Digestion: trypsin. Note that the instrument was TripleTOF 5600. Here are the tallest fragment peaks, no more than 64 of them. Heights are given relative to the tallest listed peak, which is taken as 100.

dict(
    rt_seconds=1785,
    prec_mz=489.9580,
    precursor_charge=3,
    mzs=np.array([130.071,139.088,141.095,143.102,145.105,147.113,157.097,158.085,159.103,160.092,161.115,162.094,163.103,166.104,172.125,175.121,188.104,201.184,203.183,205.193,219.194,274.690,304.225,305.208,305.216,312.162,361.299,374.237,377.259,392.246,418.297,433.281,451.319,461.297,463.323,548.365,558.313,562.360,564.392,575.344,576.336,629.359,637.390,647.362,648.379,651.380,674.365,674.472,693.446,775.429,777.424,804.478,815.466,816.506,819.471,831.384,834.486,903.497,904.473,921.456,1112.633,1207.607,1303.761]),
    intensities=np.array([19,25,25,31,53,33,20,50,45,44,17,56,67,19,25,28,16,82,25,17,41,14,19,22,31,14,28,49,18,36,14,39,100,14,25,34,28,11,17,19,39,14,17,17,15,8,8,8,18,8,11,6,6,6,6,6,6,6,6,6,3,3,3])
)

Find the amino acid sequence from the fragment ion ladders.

From precursor m/z 489.9580 and charge 3+, the neutral mass comes to 1466.852 Da.

From a start of water plus a proton (19.018), the y ions read from the C-terminal end:
y1 451.319: +432.301 = K(+304.21)
y2 564.392: +113.073 = L/I
y3 693.446: +129.054 = E
Mass difference, last y ion to MH+: 774.41 = an unassigned stretch

b series, read from the N-terminus, beginning at a proton (1.007):
b1 392.246: +391.239 = S with the terminal +304.21
b3 576.336: +184.090 = tentatively P + S, order unknown
b4 647.362: +71.026 = A
b5 775.429: +128.067 = Q
b6 904.473: +129.044 = E
Last b -> MH+ - H2O (whole peptide): 545.38 = tentatively K(+304.21) + L/I, order unknown

These steps get as far as (itraq8)-S[184.090 Da]AQELK(itraq8), leaving the gaps open. Any L could be I.

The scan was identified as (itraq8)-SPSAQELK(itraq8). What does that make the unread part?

PS weighs 184.085, for the gap of 184.090.
Whole peptide: calculated 1466.855 Da, measured 1466.852.

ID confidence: confident
Fragment assignments:
  451.319 y1 +K(itraq8)
  564.392 y2 +L
  693.446 y3 +E
  392.246 b1 +(itraq8)-S
  576.336 b3 +PS
  647.362 b4 +A
  775.429 b5 +Q
  904.473 b6 +E
  804.478 y4-NH3
  558.313 b3-H2O
  629.359 b4-H2O
  461.297 a2